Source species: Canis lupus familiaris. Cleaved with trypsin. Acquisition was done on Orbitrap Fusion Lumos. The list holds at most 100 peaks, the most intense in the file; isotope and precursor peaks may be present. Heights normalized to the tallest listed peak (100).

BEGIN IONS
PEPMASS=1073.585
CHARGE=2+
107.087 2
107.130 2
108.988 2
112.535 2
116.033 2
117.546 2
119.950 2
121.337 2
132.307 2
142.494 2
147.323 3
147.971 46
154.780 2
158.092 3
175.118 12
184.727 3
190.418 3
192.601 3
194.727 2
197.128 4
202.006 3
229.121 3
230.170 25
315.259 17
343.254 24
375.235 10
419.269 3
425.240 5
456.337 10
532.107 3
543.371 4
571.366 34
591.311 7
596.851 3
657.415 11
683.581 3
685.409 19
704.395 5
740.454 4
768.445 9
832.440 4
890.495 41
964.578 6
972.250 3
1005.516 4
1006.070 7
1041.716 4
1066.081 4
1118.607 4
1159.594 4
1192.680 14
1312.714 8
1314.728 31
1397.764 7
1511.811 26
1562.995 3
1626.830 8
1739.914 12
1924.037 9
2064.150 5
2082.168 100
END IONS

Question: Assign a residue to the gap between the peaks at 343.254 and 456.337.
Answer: The two peaks differ by 113.083; this matches leucine or isoleucine (L/I), residue mass 113.084.

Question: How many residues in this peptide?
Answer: It contains 17 residues.

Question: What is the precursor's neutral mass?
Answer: Neutral mass = 2 × (m/z − 1.00728) = 2145.155 Da.

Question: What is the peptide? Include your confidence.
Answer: (tmt)-LLDNM(ox)PVLDSVLSESLR
Conf.: 0.99

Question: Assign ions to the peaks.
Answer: y1 175.12; y3 375.24; y5 591.31; y6 704.40; y8 890.50; y9 1005.52; y10 1118.61; y12 1314.73; b1 343.25; b2 456.34; b3 571.37; b4 685.41; b5 832.44; y1-NH3 158.09; y13-CH4SO 1397.76; y14-CH4SO 1511.81; y15-CH4SO 1626.83; y16-CH4SO 1739.91; b5-CH4SO 768.45; b9-CH4SO 1192.68; a1 315.26; a3 543.37; a4 657.42; int. PVLD 425.24; cleaved tag 230.17

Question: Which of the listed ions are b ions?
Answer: b1, b2, b3, b4 and b5.